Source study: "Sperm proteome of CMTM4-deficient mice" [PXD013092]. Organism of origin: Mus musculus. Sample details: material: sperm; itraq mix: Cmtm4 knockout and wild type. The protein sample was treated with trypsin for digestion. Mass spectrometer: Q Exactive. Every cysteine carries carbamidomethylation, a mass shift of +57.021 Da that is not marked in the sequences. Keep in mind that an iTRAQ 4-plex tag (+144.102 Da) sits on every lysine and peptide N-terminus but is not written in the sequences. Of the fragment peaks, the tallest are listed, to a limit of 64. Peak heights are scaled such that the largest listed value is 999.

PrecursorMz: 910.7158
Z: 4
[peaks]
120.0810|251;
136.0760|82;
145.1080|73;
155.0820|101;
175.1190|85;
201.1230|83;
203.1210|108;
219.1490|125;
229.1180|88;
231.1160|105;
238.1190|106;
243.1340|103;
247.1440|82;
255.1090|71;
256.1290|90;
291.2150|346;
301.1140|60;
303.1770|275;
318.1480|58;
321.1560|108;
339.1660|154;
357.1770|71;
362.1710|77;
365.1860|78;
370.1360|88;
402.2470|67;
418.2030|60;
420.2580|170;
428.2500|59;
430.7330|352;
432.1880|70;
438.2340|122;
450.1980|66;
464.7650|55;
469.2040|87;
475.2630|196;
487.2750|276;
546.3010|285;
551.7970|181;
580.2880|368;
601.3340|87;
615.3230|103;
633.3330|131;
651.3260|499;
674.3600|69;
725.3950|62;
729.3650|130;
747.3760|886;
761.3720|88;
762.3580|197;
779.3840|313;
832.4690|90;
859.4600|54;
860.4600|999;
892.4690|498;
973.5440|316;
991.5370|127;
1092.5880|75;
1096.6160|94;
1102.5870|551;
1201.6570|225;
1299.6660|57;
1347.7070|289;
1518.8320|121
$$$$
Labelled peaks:
* 120.0810 = imm F
* 145.1080 = tag ion
* 155.0820 = internal PG
* 201.1230 = internal TV
* 203.1210 = internal VM-CO
* 219.1490 = internal VF-CO
* 229.1180 = internal EV
* 231.1160 = internal VM
* 238.1190 = internal PGT-H2O
* 243.1340 = internal IE
* 247.1440 = internal VF
* 256.1290 = internal PGT
* 291.2150 = y(1)
* 301.1140 = internal DGQ
* 303.1770 = b(2)
* 318.1480 = internal SVM
* 357.1770 = internal PGTT
* 362.1710 = internal FVD
* 402.2470 = y(2)-H2O
* 420.2580 = y(2)
* 428.2500 = internal SNLI
* 475.2630 = b(4)
* 546.3010 = b(5)
* 580.2880 = y(3)
* 615.3230 = b(6)-H2O
* 633.3330 = b(6)
* 651.3260 = y(4)
* 674.3600 = y(11)^2+
* 729.3650 = b(7)-H2O
* 747.3760 = b(7)
* 761.3720 = y(5)-H2O
* 762.3580 = y(5)-NH3
* 779.3840 = y(5)
* 832.4690 = a(8)
* 860.4600 = b(8)
* 892.4690 = y(6)
* 973.5440 = b(9)
* 991.5370 = y(7)
* 1092.5880 = y(8)
* 1102.5870 = b(10)
* 1201.6570 = b(11)
* 1347.7070 = y(11)
First choice: TGTAASNLIEVFVDGQSVMVEPGTTVLQACEK (99%)
Modified residues: only the fixed ones | Calculated monoisotopic mass: 3638.8415 Da | Cleavages seen: 18 of 31 | Taxon: Mus musculus | Neutral mass: 3638.834 Da | Specificity: one end was not made by the enzyme | Order taken from the database: T1-G2, T3-A4, F12-E21, P22-T24